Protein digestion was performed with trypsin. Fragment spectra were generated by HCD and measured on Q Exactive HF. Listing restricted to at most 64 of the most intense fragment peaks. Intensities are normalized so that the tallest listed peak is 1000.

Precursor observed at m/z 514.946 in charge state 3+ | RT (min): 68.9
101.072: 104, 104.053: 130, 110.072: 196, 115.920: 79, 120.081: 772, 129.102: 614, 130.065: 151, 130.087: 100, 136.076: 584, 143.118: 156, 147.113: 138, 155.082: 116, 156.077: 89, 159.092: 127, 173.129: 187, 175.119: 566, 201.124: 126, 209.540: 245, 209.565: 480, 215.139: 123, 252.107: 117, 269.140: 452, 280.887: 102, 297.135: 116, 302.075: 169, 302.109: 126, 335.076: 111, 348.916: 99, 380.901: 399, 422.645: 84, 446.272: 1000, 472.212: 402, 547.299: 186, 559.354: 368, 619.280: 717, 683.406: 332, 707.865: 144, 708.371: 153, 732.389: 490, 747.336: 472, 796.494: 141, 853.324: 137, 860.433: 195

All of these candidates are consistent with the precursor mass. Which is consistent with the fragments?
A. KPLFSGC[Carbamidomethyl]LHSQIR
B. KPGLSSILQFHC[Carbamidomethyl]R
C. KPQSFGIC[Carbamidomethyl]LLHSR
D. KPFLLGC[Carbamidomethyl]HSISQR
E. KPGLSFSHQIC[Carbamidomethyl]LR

Answer: B
The matched b and y ions number 2 for A, 8 for B, 2 for C, 2 for D and 2 for E.

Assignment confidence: confident
Fragment ions: 175.12 (y1); 472.21 (y3); 619.28 (y4); 747.34 (y5); 860.43 (y6); 707.87 (y12^2+); 683.41 (b7); 796.49 (b8); 101.07 (immonium Q); 110.07 (immonium H); 120.08 (immonium F); 708.37 (y12^2+ isotope)